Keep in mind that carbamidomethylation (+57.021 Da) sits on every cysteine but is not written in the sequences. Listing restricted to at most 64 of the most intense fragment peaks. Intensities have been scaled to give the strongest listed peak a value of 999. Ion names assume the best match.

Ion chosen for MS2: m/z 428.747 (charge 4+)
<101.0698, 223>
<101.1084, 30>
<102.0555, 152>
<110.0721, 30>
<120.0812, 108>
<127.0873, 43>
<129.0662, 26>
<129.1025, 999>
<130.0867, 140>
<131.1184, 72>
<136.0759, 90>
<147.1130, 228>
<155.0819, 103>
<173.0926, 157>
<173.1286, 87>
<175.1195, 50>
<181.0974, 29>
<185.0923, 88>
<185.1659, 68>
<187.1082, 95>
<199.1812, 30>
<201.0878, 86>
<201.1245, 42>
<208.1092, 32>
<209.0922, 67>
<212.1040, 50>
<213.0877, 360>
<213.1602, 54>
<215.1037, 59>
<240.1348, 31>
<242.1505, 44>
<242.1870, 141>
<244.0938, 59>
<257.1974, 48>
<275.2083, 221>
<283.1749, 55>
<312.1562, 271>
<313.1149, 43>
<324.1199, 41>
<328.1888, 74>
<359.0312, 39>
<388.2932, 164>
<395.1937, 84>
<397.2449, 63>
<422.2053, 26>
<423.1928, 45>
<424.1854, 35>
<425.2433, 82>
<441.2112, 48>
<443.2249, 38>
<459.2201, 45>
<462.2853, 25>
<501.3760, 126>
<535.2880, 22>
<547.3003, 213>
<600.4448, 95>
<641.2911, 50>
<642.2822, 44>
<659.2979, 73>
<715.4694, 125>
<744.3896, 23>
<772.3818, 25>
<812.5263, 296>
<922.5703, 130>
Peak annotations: 101.0698 = immonium Q, 101.1084 = immonium K, 102.0555 = immonium E, 129.1025 = y1-H2O, 130.0867 = y1-NH3, 147.1130 = y1, 173.0926 = a2, 201.0878 = b2, 257.1974 = y2-H2O, 275.2083 = y2, 312.1562 = b3-NH3, 328.1888 = DVI internal, 388.2932 = y3, 425.2433 = PDVI internal, 443.2249 = b4, 459.2201 = KNES internal, 462.2853 = y8-NH3^2, 501.3760 = y4, 600.4448 = y5, 641.2911 = b6-H2O, 642.2822 = b6-NH3, 659.2979 = b6, 715.4694 = y6, 744.3896 = a7, 772.3818 = b7, 812.5263 = y7, 922.5703 = y8-H2O
Sequence: AEKNESLQPDVILKK (99%)
Theoretical neutral mass: 1710.9516 Da | Share of listed intensity explained: 61% | Cleavages seen: 11 of 14 | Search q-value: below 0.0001 | Protein: Translation initiation factor IF-2 (infB, A0AAE6IRQ9)

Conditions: The sample: material: cell pellet. Digestion of the proteins employed trypsin. Tandem mass spectra were obtained on Q Exactive.